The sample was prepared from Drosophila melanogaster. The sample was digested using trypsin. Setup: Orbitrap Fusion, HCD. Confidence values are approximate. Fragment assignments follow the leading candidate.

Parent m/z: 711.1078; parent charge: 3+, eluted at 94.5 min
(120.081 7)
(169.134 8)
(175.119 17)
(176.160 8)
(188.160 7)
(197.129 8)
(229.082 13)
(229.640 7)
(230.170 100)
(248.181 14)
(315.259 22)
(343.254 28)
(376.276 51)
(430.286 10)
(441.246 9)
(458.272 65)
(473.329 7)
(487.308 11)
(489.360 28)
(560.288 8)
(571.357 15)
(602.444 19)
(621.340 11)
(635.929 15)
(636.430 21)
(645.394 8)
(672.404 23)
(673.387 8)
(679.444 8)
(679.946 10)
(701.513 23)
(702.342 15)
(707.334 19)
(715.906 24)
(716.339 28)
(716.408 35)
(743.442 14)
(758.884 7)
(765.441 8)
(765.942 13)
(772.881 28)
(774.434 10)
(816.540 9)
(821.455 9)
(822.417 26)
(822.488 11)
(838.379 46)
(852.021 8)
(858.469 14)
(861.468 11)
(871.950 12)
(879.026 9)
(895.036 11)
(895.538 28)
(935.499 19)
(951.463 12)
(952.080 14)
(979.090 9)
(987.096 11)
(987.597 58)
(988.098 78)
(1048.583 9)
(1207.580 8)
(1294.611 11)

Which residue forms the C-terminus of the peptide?
K, that is, lysine.

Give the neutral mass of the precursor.
Applying (m/z − 1.00728) × 3 yields 2130.302 Da.

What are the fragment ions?
230.170 [cleaved tag] | 315.259 [a1] | 343.254 [b1] | 376.276 [y1] | 430.286 [b2] | 487.308 [b3] | 489.360 [y2] | 602.444 [y3] | 635.929 [y7++] | 636.430 [y7++ iso1] | 645.394 [a4] | 673.387 [b4] | 679.444 [y8++] | 679.946 [y8++ iso1] | 701.513 [y4] | 715.906 [b9++] | 716.408 [b9++ iso1] | 765.441 [b10++] | 765.942 [b10++ iso1] | 774.434 [b5] | 816.540 [y5] | 861.468 [b6] | 895.036 [y12++]

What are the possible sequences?
(tmt)-ISGWTSPK(tmt)DVILK(tmt)
Assignment confidence: very high

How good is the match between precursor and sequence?
A theoretical m/z of 711.1080 puts the error at -0.3 ppm.